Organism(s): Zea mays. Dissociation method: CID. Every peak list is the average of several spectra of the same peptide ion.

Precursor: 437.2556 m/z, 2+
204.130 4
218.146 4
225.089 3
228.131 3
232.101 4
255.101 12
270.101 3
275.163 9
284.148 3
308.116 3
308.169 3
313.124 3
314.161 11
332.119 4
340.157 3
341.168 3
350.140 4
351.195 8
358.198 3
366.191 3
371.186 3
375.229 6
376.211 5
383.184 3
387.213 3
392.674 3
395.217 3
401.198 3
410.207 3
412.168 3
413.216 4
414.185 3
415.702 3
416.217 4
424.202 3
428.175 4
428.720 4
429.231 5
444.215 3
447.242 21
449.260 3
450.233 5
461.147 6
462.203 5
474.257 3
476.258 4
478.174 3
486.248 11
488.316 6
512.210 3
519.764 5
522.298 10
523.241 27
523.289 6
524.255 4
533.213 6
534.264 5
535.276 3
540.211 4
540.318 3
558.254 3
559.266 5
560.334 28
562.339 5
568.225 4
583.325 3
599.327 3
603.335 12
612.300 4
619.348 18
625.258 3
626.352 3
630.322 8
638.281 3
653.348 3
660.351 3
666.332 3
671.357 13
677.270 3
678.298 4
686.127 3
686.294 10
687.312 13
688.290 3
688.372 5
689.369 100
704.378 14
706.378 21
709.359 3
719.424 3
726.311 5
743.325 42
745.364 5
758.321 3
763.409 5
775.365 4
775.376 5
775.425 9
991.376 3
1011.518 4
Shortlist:
  ALELATAGK: 99%
PTMs: none
Chemical formula: C38H68N10O13
Backbone bonds with an ion: 6 of 8
Order not fixed by the main ion series: A1-L2, G8-K9
Ions assigned:
mz,ion
689.369,y7
560.334,y6
447.242,y5
671.357,y7-H2O
314.161,b3
275.163,y3
376.211,y4
429.231,y5-H2O
204.130,y2
428.720,precursor-NH3(2+)
358.198,y4-H2O
709.359,b8-H2O
599.327,b6